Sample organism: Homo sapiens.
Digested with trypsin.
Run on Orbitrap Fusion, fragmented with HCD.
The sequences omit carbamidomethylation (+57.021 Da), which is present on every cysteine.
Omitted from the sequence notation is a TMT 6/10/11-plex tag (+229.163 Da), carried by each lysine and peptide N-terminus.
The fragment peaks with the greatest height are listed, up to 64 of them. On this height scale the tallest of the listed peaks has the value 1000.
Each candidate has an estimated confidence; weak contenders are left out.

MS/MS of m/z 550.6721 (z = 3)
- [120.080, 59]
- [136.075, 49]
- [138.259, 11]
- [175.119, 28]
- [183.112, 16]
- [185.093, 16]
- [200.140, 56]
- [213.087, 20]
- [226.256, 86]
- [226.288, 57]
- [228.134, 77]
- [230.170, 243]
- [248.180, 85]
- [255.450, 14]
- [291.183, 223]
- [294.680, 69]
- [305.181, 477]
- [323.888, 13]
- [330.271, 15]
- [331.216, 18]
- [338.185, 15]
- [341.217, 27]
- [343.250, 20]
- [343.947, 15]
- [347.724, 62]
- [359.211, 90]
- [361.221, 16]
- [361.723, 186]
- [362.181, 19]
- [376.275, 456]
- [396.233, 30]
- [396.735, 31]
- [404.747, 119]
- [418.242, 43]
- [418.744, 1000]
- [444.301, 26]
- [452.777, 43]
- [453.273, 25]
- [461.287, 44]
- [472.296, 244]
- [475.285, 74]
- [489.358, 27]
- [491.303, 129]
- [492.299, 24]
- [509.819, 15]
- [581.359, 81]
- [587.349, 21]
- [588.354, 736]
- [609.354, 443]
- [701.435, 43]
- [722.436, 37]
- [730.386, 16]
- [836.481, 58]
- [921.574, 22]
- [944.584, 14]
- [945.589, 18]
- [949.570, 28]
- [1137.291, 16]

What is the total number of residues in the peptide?
Peptide length = 10 residues.

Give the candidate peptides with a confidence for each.
ELHINLIPN(+0.98)K, probability 0.99

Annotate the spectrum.
b5^2 418.744; y3 588.354; b3^2 305.181; y1 376.275; b3 609.354; b2 472.296; tag ion 230.170; b4^2 361.723; y2 491.303; b1 359.211; a3 581.359; int(IN) 228.134; b6^2 475.285; y3^2 294.680; b5 836.481; int(IN-CO) 200.140; y4 701.435; b4 722.436; b6 949.570; int(INL) 341.217; a2 444.301; a6 921.574; int(PN(+0.98)) 213.087; a1 331.216; int(PN(+0.98)-CO) 185.093

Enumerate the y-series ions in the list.
y1, y2, y3 and y4.

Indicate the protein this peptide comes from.
Heat shock protein HSP 90-alpha A2 (HSP90AA2P, Q14568), residues 75 to 84; number of other genes with the same peptide: 1.